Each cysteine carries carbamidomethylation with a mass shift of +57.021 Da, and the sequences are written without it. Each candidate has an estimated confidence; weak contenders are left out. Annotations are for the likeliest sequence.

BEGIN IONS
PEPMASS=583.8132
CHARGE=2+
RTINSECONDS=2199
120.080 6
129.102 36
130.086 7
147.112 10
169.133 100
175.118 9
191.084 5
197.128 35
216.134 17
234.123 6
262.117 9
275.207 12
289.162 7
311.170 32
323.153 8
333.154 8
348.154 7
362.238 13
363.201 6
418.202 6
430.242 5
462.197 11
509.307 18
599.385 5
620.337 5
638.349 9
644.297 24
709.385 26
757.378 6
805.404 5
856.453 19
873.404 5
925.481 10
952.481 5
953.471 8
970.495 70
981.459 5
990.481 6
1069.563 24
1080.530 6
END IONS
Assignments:
m/z 147.112: y1
m/z 275.207: y2
m/z 362.238: y3
m/z 509.307: y4
m/z 638.349: y5
m/z 709.385: y6
m/z 856.453: y7
m/z 970.495: y8
m/z 1069.563: y9
m/z 197.128: b2
m/z 311.170: b3
m/z 129.102: y1-18
m/z 130.086: y1-17
m/z 620.337: y5-18
m/z 952.481: y8-18
m/z 953.471: y8-17
m/z 169.133: a2
m/z 216.134: SK internal
m/z 234.123: NF-28 internal
m/z 262.117: NF internal
m/z 333.154: NFA internal
m/z 348.154: FAE internal
m/z 363.201: FSK internal
m/z 462.197: NFAE internal
m/z 120.080: immonium F
First choice: PVNFAEFSKK, 99%
Modifications: none | Matched intensity: 82% | Measured neutral mass: 1165.612 Da | Order taken from the database: none

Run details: Sampled organism(s): Homo sapiens. Recorded for this sample: clinical group: histologically normal; time: fetal; material: testis; extract: basic reversed-phase peptide fractionation; method: basic reversed-phase fractionation, LTQ Orbitrap Elite; fraction: 07. Fragmentation | HCD.